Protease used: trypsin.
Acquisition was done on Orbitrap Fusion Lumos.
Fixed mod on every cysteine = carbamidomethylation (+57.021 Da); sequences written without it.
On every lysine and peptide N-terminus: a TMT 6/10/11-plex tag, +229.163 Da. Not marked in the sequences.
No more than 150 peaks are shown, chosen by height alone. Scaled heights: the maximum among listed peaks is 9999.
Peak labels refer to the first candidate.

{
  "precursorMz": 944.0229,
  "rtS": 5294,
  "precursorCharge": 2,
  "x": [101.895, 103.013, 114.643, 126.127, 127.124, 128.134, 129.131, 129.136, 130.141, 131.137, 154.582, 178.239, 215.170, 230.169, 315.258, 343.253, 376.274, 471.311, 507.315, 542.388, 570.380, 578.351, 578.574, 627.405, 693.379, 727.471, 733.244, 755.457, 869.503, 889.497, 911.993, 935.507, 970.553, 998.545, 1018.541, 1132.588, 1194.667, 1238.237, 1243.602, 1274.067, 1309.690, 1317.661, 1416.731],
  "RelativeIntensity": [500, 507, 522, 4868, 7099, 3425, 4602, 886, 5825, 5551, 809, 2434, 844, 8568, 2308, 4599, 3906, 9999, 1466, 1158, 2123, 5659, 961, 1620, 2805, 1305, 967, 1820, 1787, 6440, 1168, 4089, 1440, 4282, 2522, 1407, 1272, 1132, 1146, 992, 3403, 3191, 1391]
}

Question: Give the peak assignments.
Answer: 376.274 -> y(1), 507.315 -> y(2), 578.351 -> y(3), 693.379 -> y(4), 889.497 -> y(6), 1018.541 -> y(7), 1132.588 -> y(8), 1317.661 -> y(10), 1416.731 -> y(11), 343.253 -> b(1), 471.311 -> b(2), 570.380 -> b(3), 627.405 -> b(4), 755.457 -> b(5), 869.503 -> b(6), 998.545 -> b(7), 1194.667 -> b(9), 1309.690 -> b(10), 315.258 -> a(1), 542.388 -> a(3), 970.553 -> a(7), 935.507 -> precursor-NH3++, 230.169 -> intact tag, 126.127 -> reporter, 127.124 -> reporter, 128.134 -> reporter, 129.131 -> reporter, 129.136 -> reporter, 130.141 -> reporter, 131.137 -> reporter

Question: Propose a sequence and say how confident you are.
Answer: IQVGQNEPVDAMK, probability 99%

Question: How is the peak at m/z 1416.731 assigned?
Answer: What appears at m/z 1416.731 is y(11), namely the last 11 residues (VGQNEPVDAMK), charge 1+.

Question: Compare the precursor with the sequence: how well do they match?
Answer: m/z (calc) = 944.0241; error = -1.3 ppm.

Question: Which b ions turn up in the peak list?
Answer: b1, b2, b3, b4, b5, b6, b7, b9 and b10.

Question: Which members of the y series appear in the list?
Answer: y1, y2, y3, y4, y6, y7, y8, y10 and y11.